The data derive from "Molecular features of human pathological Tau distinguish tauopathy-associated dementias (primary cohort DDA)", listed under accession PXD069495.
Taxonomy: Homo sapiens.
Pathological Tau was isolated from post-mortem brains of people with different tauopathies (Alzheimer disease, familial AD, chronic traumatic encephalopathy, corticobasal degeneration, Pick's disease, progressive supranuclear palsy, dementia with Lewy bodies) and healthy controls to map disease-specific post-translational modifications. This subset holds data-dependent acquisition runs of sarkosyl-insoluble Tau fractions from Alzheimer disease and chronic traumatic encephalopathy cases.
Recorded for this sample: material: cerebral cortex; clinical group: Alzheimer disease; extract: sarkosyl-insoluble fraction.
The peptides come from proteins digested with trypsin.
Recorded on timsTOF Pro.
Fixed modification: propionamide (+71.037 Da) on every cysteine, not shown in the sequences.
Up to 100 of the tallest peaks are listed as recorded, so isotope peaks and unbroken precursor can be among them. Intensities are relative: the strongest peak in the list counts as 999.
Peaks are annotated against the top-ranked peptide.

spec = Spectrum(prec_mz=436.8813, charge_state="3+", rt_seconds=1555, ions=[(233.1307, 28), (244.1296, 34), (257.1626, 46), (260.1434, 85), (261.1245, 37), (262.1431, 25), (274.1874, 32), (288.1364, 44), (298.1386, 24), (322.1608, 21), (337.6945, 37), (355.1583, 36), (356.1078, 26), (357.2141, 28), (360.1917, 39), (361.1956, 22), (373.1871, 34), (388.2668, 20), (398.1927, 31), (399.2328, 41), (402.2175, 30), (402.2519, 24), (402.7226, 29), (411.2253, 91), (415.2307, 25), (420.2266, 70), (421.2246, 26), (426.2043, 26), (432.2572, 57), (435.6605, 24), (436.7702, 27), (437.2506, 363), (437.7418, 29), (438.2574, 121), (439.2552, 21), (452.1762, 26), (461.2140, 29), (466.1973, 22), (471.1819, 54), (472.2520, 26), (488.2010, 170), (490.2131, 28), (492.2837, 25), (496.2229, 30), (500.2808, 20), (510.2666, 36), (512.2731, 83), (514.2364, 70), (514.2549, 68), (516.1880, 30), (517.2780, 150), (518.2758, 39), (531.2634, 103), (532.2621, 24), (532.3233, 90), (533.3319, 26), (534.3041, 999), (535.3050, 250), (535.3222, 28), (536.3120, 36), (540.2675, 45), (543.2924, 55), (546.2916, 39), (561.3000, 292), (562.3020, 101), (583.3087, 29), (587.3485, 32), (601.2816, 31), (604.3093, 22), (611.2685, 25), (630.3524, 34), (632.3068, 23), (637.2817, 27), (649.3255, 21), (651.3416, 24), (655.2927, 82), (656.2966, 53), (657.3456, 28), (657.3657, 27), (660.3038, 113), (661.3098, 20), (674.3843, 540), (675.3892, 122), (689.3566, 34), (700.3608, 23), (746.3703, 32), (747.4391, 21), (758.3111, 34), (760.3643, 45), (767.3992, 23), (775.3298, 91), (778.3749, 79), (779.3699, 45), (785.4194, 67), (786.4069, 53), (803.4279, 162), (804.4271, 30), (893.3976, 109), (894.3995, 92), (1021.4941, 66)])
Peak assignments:
274.1874 → y2 +VR
534.3041 → y4 +PY
649.3255 → y5 +D
778.3749 → y6 +E
893.3976 → y7 +D
1021.4941 → y8 +K
288.1364 → b2 +CL
531.2634 → b4 +KD
660.3038 → b5 +E
775.3298 → b6 +D
257.1626 → y2-NH3
420.2266 → y3-NH3
517.2780 → y4-NH3
632.3068 → y5-NH3
760.3643 → y6-H2O
514.2364 → b4-NH3
758.3111 → b6-NH3
260.1434 → a2
357.2141 → int(LKD)
360.1917 → int(PYV)
488.2010 → int(KDED)
532.2621 → b4+i
535.3050 → y4+i
536.3120 → y4+2i
661.3098 → b5+i
894.3995 → y7+i
Leading candidate: CLKDEDPYVR (99%)
Modified residues: only the fixed ones | Chemical formula: C56H89N15O19S | Precursor neutral mass: 1307.622 Da